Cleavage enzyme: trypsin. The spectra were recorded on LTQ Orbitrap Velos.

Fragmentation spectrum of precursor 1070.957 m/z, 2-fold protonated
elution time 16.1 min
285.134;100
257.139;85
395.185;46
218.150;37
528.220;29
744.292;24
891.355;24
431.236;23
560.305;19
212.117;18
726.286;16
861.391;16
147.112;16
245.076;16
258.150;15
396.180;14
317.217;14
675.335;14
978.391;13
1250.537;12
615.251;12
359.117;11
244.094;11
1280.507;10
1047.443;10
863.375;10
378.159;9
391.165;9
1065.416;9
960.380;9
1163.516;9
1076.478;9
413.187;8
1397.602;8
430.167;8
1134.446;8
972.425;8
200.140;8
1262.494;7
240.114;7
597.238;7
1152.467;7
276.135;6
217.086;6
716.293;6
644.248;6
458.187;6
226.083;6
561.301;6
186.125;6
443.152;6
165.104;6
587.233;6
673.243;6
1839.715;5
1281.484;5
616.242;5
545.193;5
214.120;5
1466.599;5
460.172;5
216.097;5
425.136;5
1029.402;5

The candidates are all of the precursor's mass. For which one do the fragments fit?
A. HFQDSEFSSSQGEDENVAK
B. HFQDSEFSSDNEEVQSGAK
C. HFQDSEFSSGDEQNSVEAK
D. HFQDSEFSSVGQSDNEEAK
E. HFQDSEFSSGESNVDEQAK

Option A.

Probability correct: 99%
Interpreted peaks: y1 (147.112), y2 (218.150), y3 (317.217), y5 (560.305), y6 (675.335), y8 (861.391), y10 (1076.478), y11 (1163.516), y12 (1250.537), y13 (1397.602), b2 (285.134), b3 (413.187), b4 (528.220), b5 (615.251), b6 (744.292), b7 (891.355), b8 (978.391), b9 (1065.416), b10 (1152.467), b11 (1280.507), b13 (1466.599), y2-H2O (200.140), y9-NH3 (972.425), b3-H2O (395.185), b5-H2O (597.238), b6-H2O (726.286), b8-H2O (960.380), b10-H2O (1134.446), b11-H2O (1262.494), a2 (257.139), a6 (716.293), SQ internal (216.097), QD internal (244.094), ED internal (245.076), FQ internal (276.135), DEN internal (359.117), DENV internal (458.187)